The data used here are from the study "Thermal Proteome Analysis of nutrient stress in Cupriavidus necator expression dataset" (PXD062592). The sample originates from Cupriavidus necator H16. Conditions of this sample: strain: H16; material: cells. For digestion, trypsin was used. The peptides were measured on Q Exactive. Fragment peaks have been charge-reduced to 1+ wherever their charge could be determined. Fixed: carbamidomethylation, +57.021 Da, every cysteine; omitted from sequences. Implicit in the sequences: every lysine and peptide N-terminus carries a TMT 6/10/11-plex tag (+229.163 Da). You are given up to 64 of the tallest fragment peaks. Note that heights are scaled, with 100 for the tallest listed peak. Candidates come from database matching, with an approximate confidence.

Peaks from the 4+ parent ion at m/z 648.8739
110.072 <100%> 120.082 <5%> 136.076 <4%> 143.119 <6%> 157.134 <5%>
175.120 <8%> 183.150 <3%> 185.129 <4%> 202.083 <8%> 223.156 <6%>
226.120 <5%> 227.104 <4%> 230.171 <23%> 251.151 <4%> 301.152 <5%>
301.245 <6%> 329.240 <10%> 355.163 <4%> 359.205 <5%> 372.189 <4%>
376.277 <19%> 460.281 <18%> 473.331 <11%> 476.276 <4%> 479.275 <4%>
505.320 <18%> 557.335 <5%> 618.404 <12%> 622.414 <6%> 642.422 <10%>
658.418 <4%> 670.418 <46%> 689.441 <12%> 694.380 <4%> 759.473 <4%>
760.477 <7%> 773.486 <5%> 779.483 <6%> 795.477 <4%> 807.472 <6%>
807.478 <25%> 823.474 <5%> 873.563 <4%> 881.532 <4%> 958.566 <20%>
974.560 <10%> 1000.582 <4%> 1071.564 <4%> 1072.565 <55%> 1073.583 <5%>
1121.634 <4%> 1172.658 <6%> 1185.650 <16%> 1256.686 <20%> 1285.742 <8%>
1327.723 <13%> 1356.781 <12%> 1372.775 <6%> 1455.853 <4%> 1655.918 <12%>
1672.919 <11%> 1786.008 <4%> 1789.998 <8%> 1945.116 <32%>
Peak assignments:
110.072 → immonium H
175.120 → y1
230.171 → intact tag
301.152 → internal-SNV
301.245 → a1
329.240 → b1
359.205 → y3
372.189 → internal-SNVA
460.281 → b2
557.335 → b3
642.422 → a4
670.418 → b4
773.486 → y5
795.477 → a5
823.474 → b5
958.566 → y7
1073.583 → y8
1172.658 → y9
1285.742 → y10
1356.781 → y11
1455.853 → y12
Candidate: VMPLH[Oxidation]ISNVALVDANGKPSR
Est. probability: 98%
Mass error: +1.6 ppm; Bond coverage: 14 of 19; Species: Cupriavidus necator; Measured neutral mass: 2591.466 Da; Stretches of unproven order: I6-N8, A14-N15, G16-K17, P18-S19